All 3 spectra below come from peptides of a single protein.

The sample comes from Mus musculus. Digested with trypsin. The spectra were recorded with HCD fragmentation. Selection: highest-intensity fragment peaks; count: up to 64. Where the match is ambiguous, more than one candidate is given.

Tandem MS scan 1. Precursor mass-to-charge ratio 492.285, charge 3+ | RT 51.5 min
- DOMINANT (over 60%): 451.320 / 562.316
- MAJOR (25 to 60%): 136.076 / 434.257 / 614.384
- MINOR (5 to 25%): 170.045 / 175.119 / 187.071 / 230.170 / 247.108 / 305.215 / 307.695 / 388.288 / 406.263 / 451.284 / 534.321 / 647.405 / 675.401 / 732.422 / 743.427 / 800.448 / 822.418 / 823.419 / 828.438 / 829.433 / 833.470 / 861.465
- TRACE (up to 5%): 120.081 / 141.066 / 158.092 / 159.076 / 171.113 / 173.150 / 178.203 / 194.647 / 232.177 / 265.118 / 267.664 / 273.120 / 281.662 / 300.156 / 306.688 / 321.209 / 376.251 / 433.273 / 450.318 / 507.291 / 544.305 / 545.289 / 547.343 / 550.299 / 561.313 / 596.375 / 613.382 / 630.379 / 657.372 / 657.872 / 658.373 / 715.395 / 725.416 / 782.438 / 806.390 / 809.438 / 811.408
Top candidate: (+304.21)-EQLGEYK(+304.21) (99%)
Fragment assignments: {"imm(Y)": 136.076, "int. GE-CO": 159.076, "int. LG": 171.113, "int. GE": 187.071, "int. LGE": 300.156, "tag ion": 305.215, "y2++": 307.695, "a1+": 406.263, "b1+": 434.257, "y1+": 451.320, "a2+": 534.321, "b2-H2O+": 544.305, "b2-NH3+": 545.289, "b2+": 562.316, "y2-H2O+": 596.375, "y2+": 614.384, "a3+": 647.405, "b3-NH3+": 658.373, "b3+": 675.401, "b4-NH3+": 715.395, "y3-H2O+": 725.416, "b4+": 732.422, "y3+": 743.427, "y4-H2O+": 782.438, "y4+": 800.448, "a5+": 833.470, "b5+": 861.465}

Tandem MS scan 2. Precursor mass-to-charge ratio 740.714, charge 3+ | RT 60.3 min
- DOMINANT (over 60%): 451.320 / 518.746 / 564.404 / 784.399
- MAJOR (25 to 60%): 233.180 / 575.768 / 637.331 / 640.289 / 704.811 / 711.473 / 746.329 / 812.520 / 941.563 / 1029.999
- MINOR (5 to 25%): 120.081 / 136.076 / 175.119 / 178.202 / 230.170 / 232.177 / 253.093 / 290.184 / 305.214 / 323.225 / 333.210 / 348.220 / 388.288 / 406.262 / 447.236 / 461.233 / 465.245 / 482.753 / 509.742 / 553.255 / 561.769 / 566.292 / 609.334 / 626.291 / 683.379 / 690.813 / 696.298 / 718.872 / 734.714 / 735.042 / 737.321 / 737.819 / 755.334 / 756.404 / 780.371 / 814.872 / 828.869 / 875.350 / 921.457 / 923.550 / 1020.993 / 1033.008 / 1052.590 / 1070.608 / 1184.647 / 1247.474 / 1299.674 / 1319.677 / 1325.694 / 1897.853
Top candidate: (+304.21)-C(+57.02)TAFHDNEETFLK(+304.21) (99%)
Fragment assignments: {"imm(F)": 120.081, "int. HD": 253.093, "tag ion": 305.214, "y1+": 451.320, "b5++": 461.233, "b1+": 465.245, "b6-H2O++": 509.742, "b6++": 518.746, "y2+": 564.404, "b2+": 566.292, "b7++": 575.768, "a3+": 609.334, "b3+": 637.331, "b8++": 640.289, "b9-NH3++": 696.298, "b9++": 704.811, "y3+": 711.473, "y9++": 718.872, "prec-H2O+++": 734.714, "prec-NH3+++": 735.042, "b10-H2O++": 746.329, "b10++": 755.334, "a4+": 756.404, "b4+": 784.399, "y4+": 812.520, "b11++": 828.869, "b5+": 921.457, "y5-H2O+": 923.550, "y5+": 941.563, "y6-H2O+": 1052.590, "y6+": 1070.608, "y7+": 1184.647, "y8+": 1299.674}

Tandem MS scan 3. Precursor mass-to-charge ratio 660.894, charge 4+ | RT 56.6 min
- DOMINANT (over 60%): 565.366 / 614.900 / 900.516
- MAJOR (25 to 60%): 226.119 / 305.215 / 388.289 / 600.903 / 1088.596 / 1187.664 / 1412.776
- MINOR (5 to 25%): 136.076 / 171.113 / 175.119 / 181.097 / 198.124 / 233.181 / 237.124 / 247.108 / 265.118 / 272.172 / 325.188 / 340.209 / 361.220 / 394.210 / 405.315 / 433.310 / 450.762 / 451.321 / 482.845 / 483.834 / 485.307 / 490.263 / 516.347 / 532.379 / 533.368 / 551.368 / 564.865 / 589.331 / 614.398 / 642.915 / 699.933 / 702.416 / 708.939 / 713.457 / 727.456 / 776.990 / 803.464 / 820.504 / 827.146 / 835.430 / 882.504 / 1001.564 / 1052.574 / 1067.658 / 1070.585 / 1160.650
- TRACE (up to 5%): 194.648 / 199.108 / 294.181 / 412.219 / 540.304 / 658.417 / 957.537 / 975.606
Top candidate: YTK(+304.21)K(+304.21)VPQVSTPTLVEVSR (99%)
Fragment assignments: {"imm(Y)": 136.076, "int. TP-CO": 171.113, "y1+": 175.119, "int. TP-H2O": 181.097, "int. PQ-CO": 198.124, "int. TP": 199.108, "int. PQ": 226.119, "a2+": 237.124, "b2-H2O+": 247.108, "b2+": 265.118, "tag ion": 305.215, "int. VPQ": 325.188, "b3-H2O++": 340.209, "y3+": 361.220, "int. PQVS": 412.219, "y8++": 450.762, "b7+++": 485.307, "y4+": 490.263, "int. K(+304.21)V": 532.379, "int. PTLVE": 540.304, "b4++": 565.366, "y5+": 589.331, "b5++": 614.900, "y6+": 702.416, "b7++": 727.456, "b8++": 776.990, "y7+": 803.464, "b9++": 820.504, "y8-H2O+": 882.504, "y8+": 900.516, "y9+": 1001.564, "y10-H2O+": 1070.585, "y10+": 1088.596, "y11+": 1187.664, "y13+": 1412.776}

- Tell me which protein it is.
  Albumin (ALB, P02768, Homo sapiens).

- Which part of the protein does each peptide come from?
  CTAFHDNEETFLK (148-160), EQLGEYK (420-426), YTKKVPQVSTPTLVEVSR (435-452).

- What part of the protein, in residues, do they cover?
  That is 38 of 609 residues, so 6%.